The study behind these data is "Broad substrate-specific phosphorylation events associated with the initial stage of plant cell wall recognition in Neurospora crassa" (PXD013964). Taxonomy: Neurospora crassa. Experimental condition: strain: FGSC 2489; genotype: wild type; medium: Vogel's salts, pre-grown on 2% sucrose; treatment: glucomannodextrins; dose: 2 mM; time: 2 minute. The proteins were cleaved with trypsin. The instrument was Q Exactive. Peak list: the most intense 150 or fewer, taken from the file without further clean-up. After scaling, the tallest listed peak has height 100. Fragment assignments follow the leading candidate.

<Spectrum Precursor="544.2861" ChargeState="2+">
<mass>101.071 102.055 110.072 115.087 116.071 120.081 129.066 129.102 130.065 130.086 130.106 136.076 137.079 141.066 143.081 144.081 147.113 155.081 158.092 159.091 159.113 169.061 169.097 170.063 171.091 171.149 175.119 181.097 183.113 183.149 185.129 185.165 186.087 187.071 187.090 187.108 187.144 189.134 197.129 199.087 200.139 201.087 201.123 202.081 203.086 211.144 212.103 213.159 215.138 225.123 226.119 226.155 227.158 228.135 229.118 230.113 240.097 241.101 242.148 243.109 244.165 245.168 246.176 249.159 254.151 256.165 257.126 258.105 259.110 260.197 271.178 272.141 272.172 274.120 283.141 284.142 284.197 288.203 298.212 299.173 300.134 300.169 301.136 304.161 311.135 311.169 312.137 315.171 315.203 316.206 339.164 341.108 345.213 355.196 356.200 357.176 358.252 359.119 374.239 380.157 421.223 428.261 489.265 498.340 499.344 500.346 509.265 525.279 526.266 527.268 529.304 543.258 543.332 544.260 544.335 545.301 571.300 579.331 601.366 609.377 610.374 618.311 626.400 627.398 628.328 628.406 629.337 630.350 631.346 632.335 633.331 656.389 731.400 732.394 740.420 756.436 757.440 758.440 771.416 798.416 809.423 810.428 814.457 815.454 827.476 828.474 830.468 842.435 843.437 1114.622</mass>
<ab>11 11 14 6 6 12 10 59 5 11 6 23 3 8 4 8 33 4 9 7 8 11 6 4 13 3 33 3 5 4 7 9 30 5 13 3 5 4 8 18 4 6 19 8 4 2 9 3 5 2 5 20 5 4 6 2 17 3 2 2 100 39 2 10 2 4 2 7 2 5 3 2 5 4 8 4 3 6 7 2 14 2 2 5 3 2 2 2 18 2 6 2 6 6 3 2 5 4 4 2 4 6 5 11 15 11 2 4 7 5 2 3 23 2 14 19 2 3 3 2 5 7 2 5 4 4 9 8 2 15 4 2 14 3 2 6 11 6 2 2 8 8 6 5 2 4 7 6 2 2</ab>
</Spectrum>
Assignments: 147.113 -> y1 +K; 260.197 -> y2 +L; 374.239 -> y3 +N; 489.265 -> y4 +D; 618.311 -> y5 +E; 731.400 -> y6 +I; 229.118 -> b2 +VE; 357.176 -> b3 +Q; 129.102 -> y1-18; 130.086 -> y1-17; 842.435 -> y7-17; 421.223 -> y7-18^2+; 339.164 -> b3-18; 201.123 -> a2; 101.071 -> imm(Q); 102.055 -> imm(E); 130.106 -> y1-18 iso1; 843.437 -> y7-17 iso1
Peptide matches: {"VEQIEDNLK": 0.90}
Modified residues: none; Formula: C46H78N12O18; Calculated monoisotopic mass: 1086.5557 Da; Error: +1.8 ppm; Matched intensity: 18%; Protein: Voltage-gated potassium channel beta-2 subunit (NCU02887, Q7SHL7); Location: 357-365; Stretches of unproven order: V1-E2